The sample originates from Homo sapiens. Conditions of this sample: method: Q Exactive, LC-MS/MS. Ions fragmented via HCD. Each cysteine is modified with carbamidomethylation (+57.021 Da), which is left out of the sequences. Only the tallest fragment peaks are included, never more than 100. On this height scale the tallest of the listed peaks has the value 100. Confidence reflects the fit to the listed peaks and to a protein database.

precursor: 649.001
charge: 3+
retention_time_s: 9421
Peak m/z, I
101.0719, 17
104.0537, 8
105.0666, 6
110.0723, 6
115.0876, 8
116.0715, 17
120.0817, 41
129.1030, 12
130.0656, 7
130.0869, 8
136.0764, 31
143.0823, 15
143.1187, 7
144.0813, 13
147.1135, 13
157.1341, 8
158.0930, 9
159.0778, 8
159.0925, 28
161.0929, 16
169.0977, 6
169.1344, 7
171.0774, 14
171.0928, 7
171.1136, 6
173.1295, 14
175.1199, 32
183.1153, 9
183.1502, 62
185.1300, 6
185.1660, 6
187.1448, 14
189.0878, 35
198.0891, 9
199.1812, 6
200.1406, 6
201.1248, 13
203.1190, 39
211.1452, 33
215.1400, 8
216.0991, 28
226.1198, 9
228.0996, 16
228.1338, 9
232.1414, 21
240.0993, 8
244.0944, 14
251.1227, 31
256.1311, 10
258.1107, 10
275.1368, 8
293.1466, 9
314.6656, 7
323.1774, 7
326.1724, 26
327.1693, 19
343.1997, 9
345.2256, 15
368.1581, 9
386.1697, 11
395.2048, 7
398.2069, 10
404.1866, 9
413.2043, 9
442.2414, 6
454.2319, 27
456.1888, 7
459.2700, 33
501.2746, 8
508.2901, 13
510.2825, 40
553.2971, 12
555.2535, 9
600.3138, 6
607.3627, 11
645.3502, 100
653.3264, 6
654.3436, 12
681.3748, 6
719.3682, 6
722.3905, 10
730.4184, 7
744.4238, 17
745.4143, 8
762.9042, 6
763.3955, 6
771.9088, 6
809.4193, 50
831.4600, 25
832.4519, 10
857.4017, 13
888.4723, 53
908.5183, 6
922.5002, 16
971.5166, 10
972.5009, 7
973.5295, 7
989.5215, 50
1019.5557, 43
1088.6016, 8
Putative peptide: STSQPLDQVTGSVWNLGR (secure)
Matched intensity: 37% | From protein: Methylmalonyl-CoA epimerase, mitochondrial (MCEE, Q96PE7) | Residues: 30-47 | Taxon: Homo sapiens | Measured neutral mass: 1943.981 Da | Residues whose order the peaks leave open: S1-T2, S3-Q8, G11-S12
Identified fragments: 645.3502 y5; 888.4723 y8; 989.5215 y9; 189.0878 b2; 459.2700 y4; 175.1199 y1; 159.0925 immonium W; 454.2319 int(QPLD); 326.1724 int(PLD); 232.1414 y2; 101.0719 immonium Q; 744.4238 y6; 161.0929 a2; 345.2256 y3; 171.0774 b2-H2O; 857.4017 b8; 553.2971 int(PLDQV); 386.1697 b4-H2O; 258.1107 b3-H2O; 971.5166 y9-H2O; 158.0930 y1-NH3; 323.1774 y5++; 314.6656 y5-NH3++; 972.5009 y9-NH3; 762.9042 y14-NH3++; 442.2414 y4-NH3; 600.3138 y11-NH3++